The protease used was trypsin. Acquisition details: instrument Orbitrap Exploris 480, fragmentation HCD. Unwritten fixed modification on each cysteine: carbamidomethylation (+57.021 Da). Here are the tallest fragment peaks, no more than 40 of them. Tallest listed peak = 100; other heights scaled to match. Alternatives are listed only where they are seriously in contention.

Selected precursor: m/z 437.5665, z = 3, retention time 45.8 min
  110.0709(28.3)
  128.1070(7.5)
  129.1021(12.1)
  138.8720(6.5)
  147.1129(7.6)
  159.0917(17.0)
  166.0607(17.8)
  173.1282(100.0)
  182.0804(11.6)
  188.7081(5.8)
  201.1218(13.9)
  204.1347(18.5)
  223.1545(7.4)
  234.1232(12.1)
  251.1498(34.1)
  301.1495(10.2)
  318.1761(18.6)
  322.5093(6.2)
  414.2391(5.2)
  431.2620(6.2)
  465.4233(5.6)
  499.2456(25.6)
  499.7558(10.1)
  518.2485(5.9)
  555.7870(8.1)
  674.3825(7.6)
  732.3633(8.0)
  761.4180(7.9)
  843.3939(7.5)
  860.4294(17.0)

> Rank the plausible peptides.
TVLHQDWLNGK
Certainty: 99%
Could also be: none close

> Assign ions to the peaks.
Imm-H = 110.07; y1-H2O = 129.10; y1 = 147.11; Imm-W = 159.09; a2 = 173.13; b2 = 201.12; y2 = 204.13; int(LH-CO) = 223.15; int(LH) = 251.15; y3-NH3 = 301.15; y3 = 318.18; y4-NH3 = 414.24; y4 = 431.26; y8++ = 499.25; y9++ = 555.79; y6 = 732.36; y7-NH3 = 843.39; y7 = 860.43